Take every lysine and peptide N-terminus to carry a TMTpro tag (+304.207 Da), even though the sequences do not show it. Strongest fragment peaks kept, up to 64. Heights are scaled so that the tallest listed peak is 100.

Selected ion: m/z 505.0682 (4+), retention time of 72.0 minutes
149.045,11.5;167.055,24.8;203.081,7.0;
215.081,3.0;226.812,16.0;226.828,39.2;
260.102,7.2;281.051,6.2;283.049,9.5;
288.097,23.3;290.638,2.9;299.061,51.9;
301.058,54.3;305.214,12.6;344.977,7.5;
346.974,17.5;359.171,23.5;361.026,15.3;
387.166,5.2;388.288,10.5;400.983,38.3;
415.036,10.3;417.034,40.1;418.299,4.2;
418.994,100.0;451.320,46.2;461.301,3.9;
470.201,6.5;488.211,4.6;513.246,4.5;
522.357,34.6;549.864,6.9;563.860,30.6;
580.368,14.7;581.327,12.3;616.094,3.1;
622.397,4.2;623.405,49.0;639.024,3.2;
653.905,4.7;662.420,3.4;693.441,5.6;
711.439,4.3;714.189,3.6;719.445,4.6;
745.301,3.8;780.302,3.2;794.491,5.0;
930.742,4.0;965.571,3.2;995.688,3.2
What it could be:
- FELKPTLEK | 0.99
Matched intensity: 17%
Bonds covered: 7 of 8
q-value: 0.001
Neutral mass: 2016.244 Da
Peak assignments:
451.32,y1
580.37,y2
693.44,y3
794.49,y4
662.42,y6++
581.33,b2
563.86,b4++
719.45,b7++
653.91,b6-H2O++
305.21,tag ion

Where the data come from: Digestion protease: trypsin. MS instrument: Orbitrap Fusion Lumos.